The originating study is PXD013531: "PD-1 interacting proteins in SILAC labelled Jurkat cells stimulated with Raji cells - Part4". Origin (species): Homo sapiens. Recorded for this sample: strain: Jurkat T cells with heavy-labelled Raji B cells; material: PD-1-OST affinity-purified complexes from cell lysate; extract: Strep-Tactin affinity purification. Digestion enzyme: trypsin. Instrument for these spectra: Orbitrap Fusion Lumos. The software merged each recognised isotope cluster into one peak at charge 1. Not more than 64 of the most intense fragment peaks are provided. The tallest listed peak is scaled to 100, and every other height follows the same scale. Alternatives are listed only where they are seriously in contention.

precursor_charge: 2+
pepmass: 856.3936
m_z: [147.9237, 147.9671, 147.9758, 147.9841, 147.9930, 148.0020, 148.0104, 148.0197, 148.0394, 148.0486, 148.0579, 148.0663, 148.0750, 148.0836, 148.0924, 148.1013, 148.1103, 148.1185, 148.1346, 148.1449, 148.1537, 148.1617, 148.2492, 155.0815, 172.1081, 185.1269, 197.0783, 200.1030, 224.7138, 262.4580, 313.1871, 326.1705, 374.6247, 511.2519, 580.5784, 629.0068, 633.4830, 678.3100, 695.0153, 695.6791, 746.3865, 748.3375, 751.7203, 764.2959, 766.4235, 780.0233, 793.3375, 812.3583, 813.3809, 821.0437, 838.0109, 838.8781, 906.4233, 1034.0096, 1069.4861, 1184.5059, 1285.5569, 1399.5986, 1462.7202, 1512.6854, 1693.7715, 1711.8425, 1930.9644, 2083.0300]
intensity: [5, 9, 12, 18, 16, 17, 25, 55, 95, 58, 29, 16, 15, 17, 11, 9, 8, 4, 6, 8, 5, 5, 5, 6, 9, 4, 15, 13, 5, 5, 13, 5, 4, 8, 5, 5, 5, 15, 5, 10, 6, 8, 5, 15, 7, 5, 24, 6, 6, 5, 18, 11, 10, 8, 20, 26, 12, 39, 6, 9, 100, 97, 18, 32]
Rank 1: QALNTDYLDSDYQR[Label:13C(6)15N(4)] [confident]
Mods: a heavy SILAC label on R14
Precursor mass error: +0.1 ppm
Matched intensity: 20%
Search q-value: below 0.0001
Precursor neutral mass: 1710.773 Da
Order not shown by the fragments: Q1-A2, S10-Y12
Fragment matches: 172.1081: a2, 185.1269: y1, 200.1030: b2, 313.1871: b3, 511.2519: b5-17, 678.3100: y5, 748.3375: y12-17^2, 793.3375: y6, 906.4233: y7, 1069.4861: y8, 1184.5059: y9, 1285.5569: y10, 1399.5986: b12, 1512.6854: y12